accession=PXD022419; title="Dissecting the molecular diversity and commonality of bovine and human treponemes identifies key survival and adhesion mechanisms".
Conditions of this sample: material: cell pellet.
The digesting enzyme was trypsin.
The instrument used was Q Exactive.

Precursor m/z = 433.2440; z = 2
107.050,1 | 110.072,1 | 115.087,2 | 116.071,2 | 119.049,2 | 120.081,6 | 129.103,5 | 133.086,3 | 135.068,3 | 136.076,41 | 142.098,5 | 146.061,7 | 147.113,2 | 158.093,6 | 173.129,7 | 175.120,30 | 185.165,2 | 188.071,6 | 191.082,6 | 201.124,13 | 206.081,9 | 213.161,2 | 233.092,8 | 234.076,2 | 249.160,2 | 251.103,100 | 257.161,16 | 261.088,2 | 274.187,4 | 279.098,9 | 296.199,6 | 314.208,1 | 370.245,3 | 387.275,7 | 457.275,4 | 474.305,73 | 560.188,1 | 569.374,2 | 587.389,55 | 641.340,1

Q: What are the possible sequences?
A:
- DYISLVR | 99%

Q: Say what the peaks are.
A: imm(Y) (136.076); y1-NH3 (158.093); int(IS-CO) (173.129); y1 (175.120); int(LV-CO) (185.165); int(IS) (201.124); int(LV) (213.161); a2 (251.103); y2-NH3 (257.161); b2-H2O (261.088); y2 (274.187); b2 (279.098); int(ISL-H2O) (296.199); int(ISL) (314.208); y3-NH3 (370.245); y3 (387.275); y4-NH3 (457.275); y4 (474.305); y5-H2O (569.374); y5 (587.389)

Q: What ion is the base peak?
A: m/z 251.103 is labelled a2, which refers to the first 2 residues (DY), charge 1+, minus CO.

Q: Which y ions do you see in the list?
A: y1, y2, y3, y4 and y5.